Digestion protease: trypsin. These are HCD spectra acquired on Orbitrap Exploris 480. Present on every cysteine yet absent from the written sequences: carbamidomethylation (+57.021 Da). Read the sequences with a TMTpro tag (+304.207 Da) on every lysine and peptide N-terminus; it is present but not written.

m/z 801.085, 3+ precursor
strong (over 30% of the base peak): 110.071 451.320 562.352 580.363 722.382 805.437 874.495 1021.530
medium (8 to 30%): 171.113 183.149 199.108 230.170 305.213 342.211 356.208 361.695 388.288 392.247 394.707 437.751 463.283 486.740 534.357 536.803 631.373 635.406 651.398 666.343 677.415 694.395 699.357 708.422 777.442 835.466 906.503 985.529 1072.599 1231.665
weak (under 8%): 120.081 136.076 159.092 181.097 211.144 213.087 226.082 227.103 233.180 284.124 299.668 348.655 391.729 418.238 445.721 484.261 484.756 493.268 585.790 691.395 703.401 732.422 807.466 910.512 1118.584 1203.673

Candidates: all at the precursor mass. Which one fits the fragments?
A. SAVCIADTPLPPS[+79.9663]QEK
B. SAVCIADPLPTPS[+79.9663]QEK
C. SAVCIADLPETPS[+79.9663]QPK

Option B. Matching the b and y ions to the spectrum gives 11 for A, 14 for B and 10 for C.

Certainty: 99%
Peak annotations: 451.320 is y1, 580.363 is y2, 708.422 is y3, 486.740 is y5++, 585.790 is y7++, 392.247 is b1, 463.283 is b2, 562.352 is b3, 722.382 is b4, 835.466 is b5, 906.503 is b6, 1021.530 is b7, 1118.584 is b8, 1231.665 is b9, 691.395 is y3-NH3, 777.442 is y4-H3PO4, 874.495 is y5-H3PO4, 437.751 is y5-H3PO4++, 1072.599 is y7-H3PO4, 536.803 is y7-H3PO4++, 534.357 is a3, 807.466 is a5, 1203.673 is a9, 171.113 is internal AV, 181.097 is internal PT-H2O, 183.149 is internal PL-CO, 199.108 is internal PT, 211.144 is internal PL, 213.087 is internal DP, 284.124 is internal ADP, 305.213 is whole tag